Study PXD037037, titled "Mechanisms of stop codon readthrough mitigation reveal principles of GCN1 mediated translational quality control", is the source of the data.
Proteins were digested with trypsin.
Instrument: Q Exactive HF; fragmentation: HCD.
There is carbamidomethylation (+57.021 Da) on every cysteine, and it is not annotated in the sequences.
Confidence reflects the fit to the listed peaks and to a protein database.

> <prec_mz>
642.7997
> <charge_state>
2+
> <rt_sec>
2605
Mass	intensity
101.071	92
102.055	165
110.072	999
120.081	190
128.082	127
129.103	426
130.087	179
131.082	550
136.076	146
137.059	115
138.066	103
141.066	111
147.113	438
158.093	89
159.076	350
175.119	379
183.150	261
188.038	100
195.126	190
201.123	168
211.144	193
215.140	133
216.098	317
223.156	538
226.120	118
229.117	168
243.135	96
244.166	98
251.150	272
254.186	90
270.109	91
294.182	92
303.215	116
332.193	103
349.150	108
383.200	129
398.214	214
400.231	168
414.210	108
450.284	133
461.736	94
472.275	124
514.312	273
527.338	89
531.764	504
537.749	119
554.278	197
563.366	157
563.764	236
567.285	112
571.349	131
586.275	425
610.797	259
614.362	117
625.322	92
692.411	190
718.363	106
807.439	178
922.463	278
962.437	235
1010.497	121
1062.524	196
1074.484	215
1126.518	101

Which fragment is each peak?
131.082 [a(2)], 531.764 [y(9)-CH4SO²⁺], 147.113 [y(1)], 129.103 [y(1)-H2O], 159.076 [b(2)], 216.098 [b(3)], 922.463 [y(7)], 610.797 [p-CH4SO²⁺], 563.764 [y(9)²⁺], 1074.484 [b(10)-CH4SO], 1062.524 [y(9)-CH4SO], 692.411 [y(5)], 120.081 [imm F], 130.087 [y(1)-NH3], 807.439 [y(6)], 102.055 [imm E], 563.366 [y(4)], 450.284 [y(3)], 303.215 [y(2)], 141.066 [b(2)-H2O], 1126.518 [y(9)], 461.736 [y(7)²⁺]

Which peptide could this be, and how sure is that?
SAGM(+15.99)DDELFRK, confident, 99%

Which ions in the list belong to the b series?
b2 and b3.

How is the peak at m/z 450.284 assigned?
The ion at m/z 450.284 is y(3), corresponding to the last 3 residues (FRK), charge 1+.

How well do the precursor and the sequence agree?
+2.5 ppm, based on a calculated m/z of 642.7981.

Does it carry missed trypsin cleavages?
Yes; the enzyme missed 1, after R10.